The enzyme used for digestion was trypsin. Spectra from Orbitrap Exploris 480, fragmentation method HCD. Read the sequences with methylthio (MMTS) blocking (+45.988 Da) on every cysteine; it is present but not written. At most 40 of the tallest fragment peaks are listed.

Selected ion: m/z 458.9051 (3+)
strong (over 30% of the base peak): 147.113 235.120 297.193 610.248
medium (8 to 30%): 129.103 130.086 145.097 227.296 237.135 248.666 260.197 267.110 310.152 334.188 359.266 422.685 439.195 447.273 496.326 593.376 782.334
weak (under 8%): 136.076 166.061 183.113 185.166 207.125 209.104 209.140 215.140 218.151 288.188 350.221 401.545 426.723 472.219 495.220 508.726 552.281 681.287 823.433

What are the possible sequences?
- TAHEIDDPHVIK (0.99)

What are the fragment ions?
y_1	147.113
y_2	260.197
y_3	359.266
y_4	496.326
y_4^2+	248.666
y_5	593.376
y_5^2+	297.193
y_7	823.433
y_10^3+	401.545
b_3	310.152
b_4	439.195
b_5	552.281
b_7	782.334
b_9^2+	508.726
y_1-H2O	129.103
y_1-NH3	130.086
a_2	145.097
int PH-CO	207.125
int AH	209.104
int HV-CO	209.140
int PH	235.120
int HV	237.135
int HE	267.110
int PHV	334.188
int HVI	350.221
int PHVI	447.273
int HEID	495.220